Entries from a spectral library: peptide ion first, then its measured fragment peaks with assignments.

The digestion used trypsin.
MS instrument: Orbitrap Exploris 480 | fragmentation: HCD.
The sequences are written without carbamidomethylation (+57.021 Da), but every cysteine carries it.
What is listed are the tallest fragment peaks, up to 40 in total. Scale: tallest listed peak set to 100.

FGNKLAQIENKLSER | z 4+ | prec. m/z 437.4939
101.071 / 3 (imm Q),
104.053 / 19,
120.081 / 43 (imm F),
127.087 / 4,
129.102 / 12,
172.116 / 12,
175.119 / 3 (y1),
199.181 / 6,
200.103 / 2,
204.134 / 4,
217.137 / 100,
226.119 / 4,
227.175 / 6,
245.132 / 39,
313.190 / 2,
315.162 / 2,
315.206 / 3,
332.193 / 6,
358.217 / 6,
373.713 / 2 (y6 2+),
391.194 / 7 (y3),
403.231 / 22,
413.262 / 3,
416.260 / 2,
429.229 / 2 (b4-H2O),
494.775 / 4 (y8 2+),
504.279 / 6 (y4),
514.944 / 3,
515.284 / 3,
516.315 / 32,
528.291 / 4,
533.965 / 10 (y14 3+),
550.294 / 4 (y9-NH3 2+),
558.799 / 2 (y9 2+),
594.324 / 5 (y10 2+),
629.399 / 91,
631.393 / 3,
650.866 / 6 (y11 2+),
742.485 / 14,
746.419 / 2 (y6)
Confidence in the match: 99%

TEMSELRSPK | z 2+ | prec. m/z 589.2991
102.055 / 33 (imm E),
104.053 / 11 (imm M),
129.066 / 13,
133.043 / 19,
175.119 / 20,
203.103 / 64 (a2),
213.087 / 14 (b2-H2O),
231.098 / 100 (b2),
241.082 / 24,
244.166 / 12 (y2),
474.253 / 60 (y8 2+),
523.291 / 61,
523.625 / 41,
523.957 / 11,
538.774 / 21 (y9 2+),
560.632 / 11,
566.305 / 76,
566.638 / 55,
566.972 / 12,
567.284 / 10,
580.293 / 25 (precursor-H2O 2+),
600.383 / 20 (y5),
603.316 / 25,
603.650 / 22,
609.319 / 87,
609.653 / 68,
609.987 / 21,
626.837 / 16,
656.990 / 11,
662.664 / 57,
662.997 / 48,
663.328 / 23,
699.674 / 16,
700.007 / 17,
705.678 / 16,
706.011 / 15,
729.427 / 18 (y6),
816.459 / 76 (y7),
934.428 / 12 (b8),
947.499 / 94 (y8)
Confidence in the match: 99%